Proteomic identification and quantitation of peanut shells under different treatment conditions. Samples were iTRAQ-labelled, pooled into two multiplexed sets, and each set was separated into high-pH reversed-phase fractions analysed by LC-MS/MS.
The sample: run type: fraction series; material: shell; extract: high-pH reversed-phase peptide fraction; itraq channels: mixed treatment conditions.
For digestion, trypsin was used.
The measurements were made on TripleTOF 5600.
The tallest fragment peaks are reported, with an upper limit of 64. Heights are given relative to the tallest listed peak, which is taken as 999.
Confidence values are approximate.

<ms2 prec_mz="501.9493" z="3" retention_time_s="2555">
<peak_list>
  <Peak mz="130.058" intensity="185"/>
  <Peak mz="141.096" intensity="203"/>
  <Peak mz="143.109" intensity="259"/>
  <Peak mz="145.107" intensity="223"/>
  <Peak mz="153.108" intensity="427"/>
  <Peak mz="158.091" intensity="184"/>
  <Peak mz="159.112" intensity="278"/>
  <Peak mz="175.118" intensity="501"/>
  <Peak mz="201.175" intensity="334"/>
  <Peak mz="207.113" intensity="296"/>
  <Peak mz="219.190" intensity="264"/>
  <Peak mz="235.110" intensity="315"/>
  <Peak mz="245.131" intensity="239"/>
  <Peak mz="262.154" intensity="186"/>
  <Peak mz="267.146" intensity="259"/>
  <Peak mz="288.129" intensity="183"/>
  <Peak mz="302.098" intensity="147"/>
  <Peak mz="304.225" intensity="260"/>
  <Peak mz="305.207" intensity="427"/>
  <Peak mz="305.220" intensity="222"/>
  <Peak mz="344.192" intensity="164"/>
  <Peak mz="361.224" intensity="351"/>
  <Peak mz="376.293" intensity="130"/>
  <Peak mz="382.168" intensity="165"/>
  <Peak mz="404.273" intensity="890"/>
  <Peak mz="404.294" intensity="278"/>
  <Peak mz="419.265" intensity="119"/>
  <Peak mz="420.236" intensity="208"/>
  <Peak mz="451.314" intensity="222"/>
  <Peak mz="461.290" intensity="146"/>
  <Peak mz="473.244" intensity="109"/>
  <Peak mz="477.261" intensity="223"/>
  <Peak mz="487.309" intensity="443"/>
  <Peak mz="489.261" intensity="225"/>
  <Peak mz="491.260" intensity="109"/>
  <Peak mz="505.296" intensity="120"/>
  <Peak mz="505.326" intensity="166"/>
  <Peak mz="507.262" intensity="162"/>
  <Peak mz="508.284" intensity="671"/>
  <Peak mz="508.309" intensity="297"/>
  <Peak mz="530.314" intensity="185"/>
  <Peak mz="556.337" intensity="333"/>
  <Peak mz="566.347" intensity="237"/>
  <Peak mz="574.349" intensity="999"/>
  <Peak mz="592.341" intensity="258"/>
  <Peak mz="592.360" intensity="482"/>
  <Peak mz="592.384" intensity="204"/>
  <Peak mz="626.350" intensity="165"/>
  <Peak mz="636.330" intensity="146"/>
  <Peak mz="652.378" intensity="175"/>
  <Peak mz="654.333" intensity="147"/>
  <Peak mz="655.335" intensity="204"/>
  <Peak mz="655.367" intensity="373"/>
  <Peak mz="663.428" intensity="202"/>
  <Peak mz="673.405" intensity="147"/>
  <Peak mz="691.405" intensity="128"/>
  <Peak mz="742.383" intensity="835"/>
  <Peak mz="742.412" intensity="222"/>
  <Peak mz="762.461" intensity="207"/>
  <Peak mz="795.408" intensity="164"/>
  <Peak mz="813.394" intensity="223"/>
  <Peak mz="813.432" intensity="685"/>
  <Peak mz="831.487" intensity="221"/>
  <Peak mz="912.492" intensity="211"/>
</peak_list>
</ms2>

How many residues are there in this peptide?
Length: 11 residues.

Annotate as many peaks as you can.
y1-NH3 (158.091); y1 (175.118); internal SF-CO (207.113); internal SF (235.110); y2 (262.154); cleaved tag (305.207); y3-NH3 (344.192); y3 (361.224); a1 (376.293); internal SFF (382.168); b1 (404.273); b2-H2O (487.309); y4-NH3 (491.260); b2 (505.326); y4 (508.284); b3-H2O (574.349); b3 (592.360); y5 (655.367); b4-H2O (673.405); y6 (742.383); b5 (762.461); y7-H2O (795.408); y7 (813.432); b6-H2O (831.487); y8 (912.492)

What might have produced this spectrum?
  [iTRAQ8plex]-VTSVASFFVSR 99%

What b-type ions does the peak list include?
b1, b2, b3 and b5.

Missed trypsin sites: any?
Count: 0.